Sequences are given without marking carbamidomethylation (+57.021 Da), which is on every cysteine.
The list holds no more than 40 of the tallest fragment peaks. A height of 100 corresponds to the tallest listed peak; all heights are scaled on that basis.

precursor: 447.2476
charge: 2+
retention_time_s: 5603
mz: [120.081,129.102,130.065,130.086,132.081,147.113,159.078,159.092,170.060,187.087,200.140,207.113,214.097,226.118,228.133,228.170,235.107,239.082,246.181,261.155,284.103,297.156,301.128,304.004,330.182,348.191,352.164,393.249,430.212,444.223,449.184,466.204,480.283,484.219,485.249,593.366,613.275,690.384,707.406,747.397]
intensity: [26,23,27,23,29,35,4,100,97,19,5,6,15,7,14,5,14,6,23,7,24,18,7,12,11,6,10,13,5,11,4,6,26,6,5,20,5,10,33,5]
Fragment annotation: imm W (159.092), y1 (147.113), y6 (707.406), y4 (480.283), imm F (120.081), b2-NH3 (284.103), y1-H2O (129.102), y2 (246.181), y1-NH3 (130.086), y5 (593.366), int(SF) (235.107), int(NL) (228.133), y3 (393.249), int(LSF-H2O) (330.182), y6-NH3 (690.384), b2 (301.128), int(LSF) (348.191), int(SF-CO) (207.113), b4-NH3 (484.219), int(NL-CO) (200.140), y2-H2O (228.170)
Leading candidate: WNLSFVK [high, 99%]
Molecular formula: C44H64N10O10
Monoisotopic mass: 892.4807 Da
Precursor neutral mass: 892.481 Da
Order not shown by the fragments: none

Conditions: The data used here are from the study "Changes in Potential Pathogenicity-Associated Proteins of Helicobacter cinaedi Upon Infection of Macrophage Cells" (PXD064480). The sample was obtained from Helicobacter cinaedi CCUG 18818 = ATCC BAA-847. The sample: strain: ATCC BAA-847. The protease here was trypsin. Measurements were performed with Q Exactive HF as the instrument.